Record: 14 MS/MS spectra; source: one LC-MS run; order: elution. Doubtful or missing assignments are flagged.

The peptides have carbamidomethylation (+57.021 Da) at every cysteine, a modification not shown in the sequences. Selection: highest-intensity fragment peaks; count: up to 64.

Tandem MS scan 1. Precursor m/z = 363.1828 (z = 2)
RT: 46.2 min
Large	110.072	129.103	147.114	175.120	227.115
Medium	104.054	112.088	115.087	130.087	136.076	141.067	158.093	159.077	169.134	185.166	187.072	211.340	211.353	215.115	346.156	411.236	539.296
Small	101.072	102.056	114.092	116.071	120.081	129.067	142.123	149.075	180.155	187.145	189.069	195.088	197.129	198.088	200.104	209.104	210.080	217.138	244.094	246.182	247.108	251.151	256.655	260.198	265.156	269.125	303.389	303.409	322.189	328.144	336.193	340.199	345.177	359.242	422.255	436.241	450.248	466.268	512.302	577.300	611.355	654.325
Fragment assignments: 227.115 = y2; 110.072 = Imm-H; 159.077 = a2; 187.072 = b2; 411.236 = y4; 539.296 = y6; 340.199 = y3; 654.325 = y7; 200.104 = internal-GAA; 322.189 = y3-18; 244.094 = b3; 209.104 = y2-18
Peptide: ADGAAIHA
Conf.: confident
Formula: C30H48N10O11; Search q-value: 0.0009; Observed mass: 724.351 Da; Residues whose order the peaks leave open: H7-A8

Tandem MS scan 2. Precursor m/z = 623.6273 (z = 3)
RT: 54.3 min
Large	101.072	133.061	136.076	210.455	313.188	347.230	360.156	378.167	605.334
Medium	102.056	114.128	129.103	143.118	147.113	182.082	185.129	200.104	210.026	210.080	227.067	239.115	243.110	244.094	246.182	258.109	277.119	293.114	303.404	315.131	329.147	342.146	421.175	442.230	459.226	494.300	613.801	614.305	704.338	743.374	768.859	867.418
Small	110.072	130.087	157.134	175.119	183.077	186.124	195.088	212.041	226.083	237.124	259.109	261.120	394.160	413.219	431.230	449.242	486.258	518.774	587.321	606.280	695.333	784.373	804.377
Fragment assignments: 133.061 = y1; 136.076 = Imm-Y; 101.072 = Imm-Q; 244.094 = y2-17; 239.115 = b2; 243.110 = y2-18; 614.305 = b11-18(2+) M+1; 102.056 = Imm-E; 768.859 = b13(2+); 704.338 = b12(2+); 613.801 = b11-18(2+); 315.131 = y3-17; 329.147 = internal-EAQ; 695.333 = b12-18(2+); 486.258 = b4-18; 261.120 = y2; 110.072 = Imm-H; 804.377 = b14(2+); 394.160 = internal-TYE
Peptide: THKHPAQDDLTYEAQN with an M+1 precursor
Conf.: probable
Formula: C79H118N24O29; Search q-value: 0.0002; Protein: Troponin C-akin-1 protein (Tina-1, Q9W0Y1); Observed mass: 1867.860 Da (M+1 peak); Residues whose order the peaks leave open: T1-H2, K3-Y12

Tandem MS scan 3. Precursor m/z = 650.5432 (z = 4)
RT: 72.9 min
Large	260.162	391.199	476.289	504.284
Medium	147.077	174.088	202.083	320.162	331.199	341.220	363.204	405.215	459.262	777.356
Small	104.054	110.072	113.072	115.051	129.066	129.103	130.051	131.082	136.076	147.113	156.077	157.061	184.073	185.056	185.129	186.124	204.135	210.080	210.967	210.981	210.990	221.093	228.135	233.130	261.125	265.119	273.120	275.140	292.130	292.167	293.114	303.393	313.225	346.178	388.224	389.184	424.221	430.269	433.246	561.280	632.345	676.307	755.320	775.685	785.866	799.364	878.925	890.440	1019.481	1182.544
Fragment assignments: 777.356 = y7; 174.088 = a2; 202.083 = b2; 136.076 = Imm-Y; 890.440 = y8; 561.280 = y5; 129.103 = y1-18; 1182.544 = y10; 110.072 = Imm-H; 204.135 = y2; 1019.481 = y9; 424.221 = y4; 785.866 = y13(2+); 676.307 = y6; 389.184 = y7(2+); 104.054 = Imm-M; 147.113 = y1; 273.120 = b3; 775.685 = y20(3+); 185.056 = b2-17; 799.364 = y21(3+); 186.124 = y2-18; 184.073 = b2-18
Peptide: NSAGMDEHGKPYQYEITDHGYGK with an M+2 precursor
Conf.: confident
Formula: C112H161N31O39S; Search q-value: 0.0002; Observed mass: 2598.144 Da (M+2 peak); Residues whose order the peaks leave open: N1-S2, G4-K10, P11-Q13, G20-Y21

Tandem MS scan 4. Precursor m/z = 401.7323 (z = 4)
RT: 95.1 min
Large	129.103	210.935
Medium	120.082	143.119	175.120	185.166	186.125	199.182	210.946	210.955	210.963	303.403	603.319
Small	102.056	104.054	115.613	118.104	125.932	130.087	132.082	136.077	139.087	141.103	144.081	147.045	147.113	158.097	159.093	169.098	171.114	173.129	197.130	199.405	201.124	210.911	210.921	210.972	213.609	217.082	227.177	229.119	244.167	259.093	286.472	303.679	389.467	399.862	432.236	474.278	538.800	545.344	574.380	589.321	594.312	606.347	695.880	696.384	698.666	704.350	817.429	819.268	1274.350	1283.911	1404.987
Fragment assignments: 175.120 = y1; 185.166 = a2; 603.319 = y9(2+); 120.082 = Imm-F; 303.679 = y4(2+); 538.800 = y8(2+); 474.278 = y7(2+); 696.384 = y11(2+) M+1; 606.347 = y4; 704.350 = y5-17; 695.880 = y11(2+); 817.429 = y6-17; 589.321 = y4-17; 102.056 = Imm-E; 594.312 = y9-18(2+); 432.236 = internal-QFR
Peptide: VLGKEELLDQFRR with an M+1 precursor
Conf.: confident
Formula: C71H119N21O21; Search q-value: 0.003; Protein: Mitochondrial ribosomal protein S21, isoform A (mRpS21, Q8I0J3); Observed mass: 1602.900 Da (M+1 peak); Residues whose order the peaks leave open: V1-L2, G3-K4, L7-D9, Q10-R12

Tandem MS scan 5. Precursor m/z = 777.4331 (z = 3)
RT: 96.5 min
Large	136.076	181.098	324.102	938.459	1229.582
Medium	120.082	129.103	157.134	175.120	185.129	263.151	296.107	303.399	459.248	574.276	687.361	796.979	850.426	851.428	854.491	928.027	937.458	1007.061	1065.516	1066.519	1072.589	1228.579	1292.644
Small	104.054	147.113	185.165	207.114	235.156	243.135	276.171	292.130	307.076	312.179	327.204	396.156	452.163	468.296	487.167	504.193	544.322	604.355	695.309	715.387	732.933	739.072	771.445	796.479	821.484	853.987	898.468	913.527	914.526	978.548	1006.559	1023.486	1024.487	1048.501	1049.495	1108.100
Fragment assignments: 185.129 = b2; 175.120 = y1; 1007.061 = y20(2+) M+1; 157.134 = a2; 854.491 = y17(2+) M+1; 796.979 = y16(2+) M+1; 120.082 = Imm-F; 104.054 = Imm-M; 796.479 = y16(2+); 853.987 = y17(2+); 771.445 = y8; 914.526 = y10 M+1; 544.322 = y5; 913.527 = y10; 1006.559 = y20(2+)
Peptide: IAMGTFDKTRPPVAAGAVGLAQR with an M+3 precursor
Conf.: probable
Formula: C102H171N31O29S; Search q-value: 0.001; Protein: Medium-chain specific acyl-CoA dehydrogenase, mitochondrial (Mcad, Q9VSA3); Observed mass: 2329.277 Da (M+3 peak); Residues whose order the peaks leave open: I1-A2, G4-F6, K8-V13, G16-V18, G19-Q22

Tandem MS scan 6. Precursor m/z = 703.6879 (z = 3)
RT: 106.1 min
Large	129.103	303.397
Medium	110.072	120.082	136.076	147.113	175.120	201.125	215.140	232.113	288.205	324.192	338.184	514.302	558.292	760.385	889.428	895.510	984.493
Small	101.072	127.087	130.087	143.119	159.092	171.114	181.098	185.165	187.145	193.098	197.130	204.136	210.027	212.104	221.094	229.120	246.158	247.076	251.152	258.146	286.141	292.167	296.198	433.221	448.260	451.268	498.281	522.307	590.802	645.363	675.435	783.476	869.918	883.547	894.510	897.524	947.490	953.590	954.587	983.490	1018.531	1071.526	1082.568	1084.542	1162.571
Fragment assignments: 136.076 = Imm-Y; 889.428 = y7; 175.120 = y1; 760.385 = y6; 288.205 = y2; 215.140 = a2; 645.363 = y5; 1162.571 = y9-18; 590.802 = y9(2+)
Peptide: ELKEELADYKEDVEELR with an M+1 precursor
Conf.: probable
Formula: C91H146N22O35; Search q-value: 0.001; Protein: Mitochondrial proton/calcium exchanger protein (Letm1, P91927); Observed mass: 2108.042 Da (M+1 peak); Residues whose order the peaks leave open: E1-D8, Y9-K10, V13-E15

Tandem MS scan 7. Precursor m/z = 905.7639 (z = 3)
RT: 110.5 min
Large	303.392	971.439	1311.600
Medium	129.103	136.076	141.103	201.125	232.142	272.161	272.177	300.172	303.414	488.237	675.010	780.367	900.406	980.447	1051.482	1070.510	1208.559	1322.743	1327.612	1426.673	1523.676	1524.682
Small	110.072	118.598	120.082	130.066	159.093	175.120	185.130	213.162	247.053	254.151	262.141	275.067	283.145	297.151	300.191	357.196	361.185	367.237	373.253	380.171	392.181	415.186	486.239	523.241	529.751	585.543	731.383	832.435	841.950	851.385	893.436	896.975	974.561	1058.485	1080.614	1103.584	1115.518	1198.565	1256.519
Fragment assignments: 1311.600 = y11; 272.177 = a2; 1051.482 = y9; 232.142 = y2; 780.367 = y6; 300.172 = b2; 1524.682 = y13 M+1; 1523.676 = y13; 980.447 = y8; 136.076 = Imm-Y; 361.185 = y3; 175.120 = y1; 1058.485 = y20(2+); 486.239 = b4; 110.072 = Imm-H; 159.093 = Imm-W; 357.196 = b3; 380.171 = internal-AGHN
Peptide: LWGELAAAAGHNPDPYAAEYQQEGR with an M+1 precursor
Conf.: probable
Not ruled out: LWGELAAAAGHN(+0.98)PDPYAAEYQQEGR - unlikely
Formula: C120H172N34O39; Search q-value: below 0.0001; Protein: Cuticular protein 67B (Cpr67B, Q9VSY0); Observed mass: 2714.270 Da (M+1 peak); Residues whose order the peaks leave open: L1-W2, A6-N12, P13-D14, P15-Y16, A18-E19, Y20-Q22

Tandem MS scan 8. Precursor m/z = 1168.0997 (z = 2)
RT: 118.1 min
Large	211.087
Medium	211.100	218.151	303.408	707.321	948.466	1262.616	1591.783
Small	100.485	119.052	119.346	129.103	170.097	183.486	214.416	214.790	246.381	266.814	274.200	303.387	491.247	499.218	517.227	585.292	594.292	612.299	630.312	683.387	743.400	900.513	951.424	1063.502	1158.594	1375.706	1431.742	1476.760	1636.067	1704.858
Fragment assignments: 1262.616 = y13; 948.466 = y10; 707.321 = y7; 1591.783 = y16; 218.151 = y2; 517.227 = b5; 630.312 = b6; 1704.858 = y17; 1063.502 = y11; 1158.594 = precursor-18(2+); 1476.760 = y15; 743.400 = b7; 129.103 = y1-18; 491.247 = y5; 499.218 = b5-18; 612.299 = b6-18; 1375.706 = y14
Peptide: TSEQALLDTIAKDGAISEASDAK with an M+1 precursor
Conf.: confident
Formula: C97H164N26O40; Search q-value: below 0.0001; Protein: ATP synthase subunit alpha, mitochondrial (blw, P35381); Observed mass: 2334.185 Da (M+1 peak); Residues whose order the peaks leave open: T1-A5, A11-K12, G14-I16, S17-E18, A19-D21, A22-K23

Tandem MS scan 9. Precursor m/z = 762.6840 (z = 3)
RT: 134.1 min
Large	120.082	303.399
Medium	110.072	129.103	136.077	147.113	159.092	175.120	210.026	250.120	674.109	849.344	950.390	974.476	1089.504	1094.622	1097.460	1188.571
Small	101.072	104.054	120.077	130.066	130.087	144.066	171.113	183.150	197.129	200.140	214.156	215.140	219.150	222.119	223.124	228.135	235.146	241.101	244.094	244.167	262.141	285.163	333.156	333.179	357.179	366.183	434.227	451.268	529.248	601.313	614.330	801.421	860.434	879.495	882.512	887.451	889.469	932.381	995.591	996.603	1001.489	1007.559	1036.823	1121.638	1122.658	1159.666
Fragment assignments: 120.082 = Imm-F; 136.077 = Imm-Y; 1089.504 = y8; 950.390 = b8; 159.092 = Imm-W; 849.344 = b7; 974.476 = y7; 1188.571 = y9; 175.120 = y1; 1097.460 = b9; 614.330 = y4; 932.381 = b8-18; 104.054 = Imm-M; 451.268 = y3; 887.451 = y6
Peptide: RETDTMDTFVDSSWYYLR with an M+1 precursor
Conf.: confident
Formula: C101H145N25O34S; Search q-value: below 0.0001; Protein: leucine--tRNA ligase (LeuRS-m, Q9VZ82); Observed mass: 2285.030 Da (M+1 peak); Residues whose order the peaks leave open: R1-D7, S13-W14, Y16-L17

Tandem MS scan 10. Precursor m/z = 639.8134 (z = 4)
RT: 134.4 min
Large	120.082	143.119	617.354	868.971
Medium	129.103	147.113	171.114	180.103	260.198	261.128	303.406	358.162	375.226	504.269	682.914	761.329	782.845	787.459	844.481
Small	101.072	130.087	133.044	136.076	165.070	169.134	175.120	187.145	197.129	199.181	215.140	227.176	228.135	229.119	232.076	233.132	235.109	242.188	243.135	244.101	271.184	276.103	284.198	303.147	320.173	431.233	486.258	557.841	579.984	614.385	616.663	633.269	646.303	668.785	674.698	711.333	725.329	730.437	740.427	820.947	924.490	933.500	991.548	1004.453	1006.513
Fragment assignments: 120.082 = Imm-F; 617.354 = y5; 143.119 = internal-GL-28; 504.269 = y4; 260.198 = y2; 782.845 = b12(2+); 844.481 = y8; 761.329 = b5; 171.114 = internal-GL; 787.459 = y7; 358.162 = internal-IED; 129.103 = y1-18; 147.113 = y1; 375.226 = y3; 284.198 = internal-GLI; 646.303 = b4; 136.076 = Imm-Y; 320.173 = b2; 668.785 = b10(2+); 486.258 = y4-18; 199.181 = internal-LI-28; 303.147 = b2-17; 730.437 = y6; 130.087 = y1-17; 228.135 = internal-GGL; 725.329 = b11(2+); 133.044 = Imm-C(cam); 633.269 = b9(2+); 229.119 = internal-LD; 243.135 = internal-IE; 991.548 = y9; 227.176 = internal-LI; 1004.453 = b7; 215.140 = internal-IE-28; 232.076 = internal-CA; 242.188 = y2-18
Peptide: YRYYDKDTCALDFGGLIEDLK with an M+1 precursor
Conf.: confident
Formula: C115H171N27O37S; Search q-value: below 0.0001; Observed mass: 2555.224 Da (M+1 peak); Residues whose order the peaks leave open: Y1-R2, K6-D7, T8-C9

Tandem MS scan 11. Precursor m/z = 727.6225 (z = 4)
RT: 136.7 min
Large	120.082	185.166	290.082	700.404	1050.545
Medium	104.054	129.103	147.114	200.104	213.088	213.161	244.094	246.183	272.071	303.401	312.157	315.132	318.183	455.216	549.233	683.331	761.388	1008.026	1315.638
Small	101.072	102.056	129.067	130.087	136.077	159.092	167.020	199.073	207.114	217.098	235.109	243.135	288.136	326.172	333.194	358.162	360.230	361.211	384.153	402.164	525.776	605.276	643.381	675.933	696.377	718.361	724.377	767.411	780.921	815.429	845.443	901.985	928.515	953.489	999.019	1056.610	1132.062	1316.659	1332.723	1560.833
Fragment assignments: 185.166 = a2; 120.082 = Imm-F; 700.404 = y7; 1008.026 = y18(2+); 213.161 = b2; 246.183 = y2; 129.103 = y1-18; 104.054 = Imm-M; 213.088 = internal-PD; 761.388 = b7; 455.216 = internal-PDLE; 147.114 = y1; 683.331 = internal-PDLELD; 244.094 = internal-QD; 315.132 = internal-AQD; 200.104 = internal-AQ; 815.429 = y8; 101.072 = Imm-Q; 217.098 = internal-FS-18; 235.109 = internal-FS; 928.515 = y9; 901.985 = y16(2+); 360.230 = b3; 1056.610 = y10; 326.172 = internal-PDL; 845.443 = y15(2+); 1332.723 = y12; 207.114 = internal-FS-28; 102.056 = Imm-E; 643.381 = y6; 243.135 = internal-LE; 780.921 = y14(2+); 724.377 = y13(2+); 358.162 = internal-DLE; 402.164 = internal-SAQD; 999.019 = y18-18(2+); 361.211 = y3; 130.087 = y1-17; 1560.833 = y14
Peptide: LVFSAQDMPDLELDFEKLDGPGKDVK with an M+1 precursor
Conf.: confident
Formula: C130H204N30O43S; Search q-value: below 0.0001; Protein: RH59033p (Marc, Q8SXE5); Observed mass: 2906.461 Da (M+1 peak); Residues whose order the peaks leave open: L1-V2, S4-D7, P9-D10, F15-E16, P21-K23

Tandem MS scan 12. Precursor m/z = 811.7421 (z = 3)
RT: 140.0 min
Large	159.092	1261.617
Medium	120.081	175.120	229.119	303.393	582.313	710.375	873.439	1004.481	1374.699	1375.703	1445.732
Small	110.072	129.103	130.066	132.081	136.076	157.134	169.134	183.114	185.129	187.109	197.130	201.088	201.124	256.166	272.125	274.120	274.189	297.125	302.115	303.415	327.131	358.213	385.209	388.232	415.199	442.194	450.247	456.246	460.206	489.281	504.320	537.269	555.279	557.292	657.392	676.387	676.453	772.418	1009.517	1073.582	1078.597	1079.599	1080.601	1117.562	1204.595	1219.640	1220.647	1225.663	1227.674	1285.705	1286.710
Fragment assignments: 159.092 = Imm-W; 1261.617 = y11; 873.439 = y7; 1004.481 = y8; 1375.703 = y12 M+1; 1374.699 = y12; 582.313 = y5; 710.375 = y6; 1445.732 = y13; 229.119 = b2; 175.120 = y1; 201.124 = a2; 388.232 = y3; 1204.595 = y10; 1117.562 = y9; 385.209 = internal-AEAL; 272.125 = internal-AEA; 201.088 = internal-AE; 136.076 = Imm-Y; 302.115 = internal-DW; 274.120 = internal-WS; 185.129 = internal-AL; 157.134 = internal-AL-28; 256.166 = internal-ALA; 110.072 = Imm-H; 1009.517 = y19(2+); 415.199 = b3; 274.189 = y2
Peptide: IDWSTAEALAIGSLMYQGHNVR with an M+1 precursor
Conf.: confident
Formula: C107H166N30O33S; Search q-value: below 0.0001; Protein: Probable 2-oxoadipate dehydrogenase complex component E1 homolog (Oadh, Q9VA02); Observed mass: 2432.204 Da (M+1 peak); Residues whose order the peaks leave open: I1-D2, S4-L9, G18-H19

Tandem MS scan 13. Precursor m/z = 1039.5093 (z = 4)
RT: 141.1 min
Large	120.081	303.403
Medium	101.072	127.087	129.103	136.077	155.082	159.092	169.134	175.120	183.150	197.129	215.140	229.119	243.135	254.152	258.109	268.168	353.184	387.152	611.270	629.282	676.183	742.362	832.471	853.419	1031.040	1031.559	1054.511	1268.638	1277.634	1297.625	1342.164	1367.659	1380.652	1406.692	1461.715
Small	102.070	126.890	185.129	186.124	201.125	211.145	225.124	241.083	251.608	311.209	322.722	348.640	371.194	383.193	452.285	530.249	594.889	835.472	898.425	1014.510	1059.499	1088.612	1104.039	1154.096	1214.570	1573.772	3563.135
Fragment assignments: 120.081 = Imm-F; 629.282 = b5; 215.140 = a2; 136.077 = Imm-Y; 129.103 = y1-18; 1277.634 = y21(2+); 353.184 = b3-18; 611.270 = b5-18; 742.362 = b6; 101.072 = Imm-Q; 1054.511 = y9; 387.152 = internal-QEE; 1268.638 = y21-18(2+); 258.109 = internal-EGA; 254.152 = internal-GPV; 243.135 = b2; 1297.625 = y11; 1104.039 = y18(2+); 383.193 = internal-GPVE; 1573.772 = y13; 371.194 = b3; 898.425 = y7; 225.124 = b2-18; 186.124 = y2-18
Peptide: EIQEEIMTN(+0.98)GPVEGAFTVYEDLILYKDGVYQHEHGK with an M+2 precursor
Conf.: possible
Not ruled out: EIQEEIMTNGPVEGAFTVYEDLILYKDGVYQHEHGK with an M+3 precursor - possible
Protein: Cathepsin B, isoform A (CtsB, Q9VY87); Observed mass: 4154.008 Da (M+2 peak)

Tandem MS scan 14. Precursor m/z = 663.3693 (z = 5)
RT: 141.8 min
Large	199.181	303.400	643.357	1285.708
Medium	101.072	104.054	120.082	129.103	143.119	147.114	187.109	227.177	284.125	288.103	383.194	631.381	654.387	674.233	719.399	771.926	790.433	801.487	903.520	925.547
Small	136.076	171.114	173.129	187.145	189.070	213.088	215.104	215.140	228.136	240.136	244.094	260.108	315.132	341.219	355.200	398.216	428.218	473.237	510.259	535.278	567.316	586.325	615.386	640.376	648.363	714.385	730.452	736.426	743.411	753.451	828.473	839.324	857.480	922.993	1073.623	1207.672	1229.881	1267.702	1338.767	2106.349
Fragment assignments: 1285.708 = y12; 199.181 = a2; 643.357 = y12(2+); 227.177 = b2; 104.054 = Imm-M; 790.433 = y7; 719.399 = y6; 101.072 = Imm-Q; 284.125 = internal-PDA; 903.520 = y8; 771.926 = y15(2+); 383.194 = internal-PDAV; 143.119 = internal-GI-28; 129.103 = y1-18; 654.387 = b6; 147.114 = y1; 315.132 = internal-AEN; 228.136 = internal-NL; 753.451 = b7; 535.278 = y4; 398.216 = y3; 1207.672 = b12-18; 586.325 = y11-17(2+); 171.114 = internal-GI; 213.088 = internal-PD; 1267.702 = y12-18; 244.094 = internal-EN; 828.473 = y16(2+); 743.411 = y14(2+); 215.140 = internal-TL; 648.363 = y5; 1338.767 = b13; 567.316 = internal-PDAVLA; 1073.623 = y10; 428.218 = internal-IAEN; 189.070 = internal-MG; 187.145 = internal-TL-28; 260.108 = internal-QM; 736.426 = b7-17; 355.200 = internal-GSIP
Peptide: LIAENLVKDGATLQMGIGSIPDAVLAALHNHK with an M+3 precursor
Conf.: probable
Not ruled out: LIAENLVKDGATLQ(+0.98)MGIGSIPDAVLAALHNHK with an M+2 precursor - unlikely
Formula: C146H245N41O44S; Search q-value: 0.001; Protein: GM14349p (anon-WO0153538.36, Q9VAC1); Observed mass: 3311.810 Da (M+3 peak); Residues whose order the peaks leave open: A3-L6, K8-L13, Q14-G16, S19-I20, P21-D22, A23-V24, N30-H31

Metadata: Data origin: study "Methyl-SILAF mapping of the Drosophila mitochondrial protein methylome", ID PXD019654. Sample organism: Drosophila melanogaster. The sample was digested using trypsin. Ion dissociation was performed by HCD.